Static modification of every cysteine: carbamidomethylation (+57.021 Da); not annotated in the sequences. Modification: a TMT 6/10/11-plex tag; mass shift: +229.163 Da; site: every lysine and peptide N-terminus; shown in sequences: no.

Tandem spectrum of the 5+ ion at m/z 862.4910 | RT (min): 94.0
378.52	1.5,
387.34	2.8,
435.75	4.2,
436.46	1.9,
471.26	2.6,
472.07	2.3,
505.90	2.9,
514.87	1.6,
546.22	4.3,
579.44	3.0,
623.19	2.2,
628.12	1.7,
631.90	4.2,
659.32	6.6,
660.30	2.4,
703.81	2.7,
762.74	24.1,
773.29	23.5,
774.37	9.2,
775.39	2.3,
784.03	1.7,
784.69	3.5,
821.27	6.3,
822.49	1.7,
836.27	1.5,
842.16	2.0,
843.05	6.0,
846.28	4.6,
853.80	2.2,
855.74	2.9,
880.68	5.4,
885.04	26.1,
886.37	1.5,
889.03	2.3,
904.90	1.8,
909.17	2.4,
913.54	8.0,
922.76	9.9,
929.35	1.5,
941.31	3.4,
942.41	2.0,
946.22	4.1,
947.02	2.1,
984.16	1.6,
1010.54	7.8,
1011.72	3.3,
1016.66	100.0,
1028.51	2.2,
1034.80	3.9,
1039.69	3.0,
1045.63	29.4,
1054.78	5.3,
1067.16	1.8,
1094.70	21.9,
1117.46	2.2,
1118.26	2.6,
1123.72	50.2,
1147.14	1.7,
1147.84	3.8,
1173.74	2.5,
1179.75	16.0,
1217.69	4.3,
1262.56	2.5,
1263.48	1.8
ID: SQTLNPASFSPLATQAKPEKPSTLQRPQETVIR
Reliability: almost certain
Molecular formula: C182[13C]12H322N49[15N]3O57; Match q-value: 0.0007; From protein: Afadin (Afdn, Q9QZQ1); Protein's organism: Mus musculus; Stretches of unproven order: S1-T3, P6-A7, F9-S10, P11-K17, P18-K20, P21-R33
Fragment ions:
1016.66 → y23(3+)
1123.72 → y26(3+)
1045.63 → y16-H2O(2+) or y24(3+)
762.74 → y13(2+)
773.29 → b5
1094.70 → y25(3+)
1179.75 → y28(3+)
922.76 → b16(2+) or y20(3+)
774.37 → b5 13C
913.54 → b16-H2O(2+) or a7
659.32 → b4
1054.78 → y16(2+)
546.22 → b3
1262.56 → b10
660.30 → b4 13C
1028.51 → b8
1263.48 → b10 13C

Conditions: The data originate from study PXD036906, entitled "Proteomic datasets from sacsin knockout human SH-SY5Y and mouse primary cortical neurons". The sample material stems from Mus musculus. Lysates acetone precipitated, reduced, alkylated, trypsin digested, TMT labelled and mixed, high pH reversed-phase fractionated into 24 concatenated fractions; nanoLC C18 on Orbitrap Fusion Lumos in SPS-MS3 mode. The protease here was trypsin. How were the ions fragmented? By CID. Expect fragment mass errors of up to 0.5 m/z.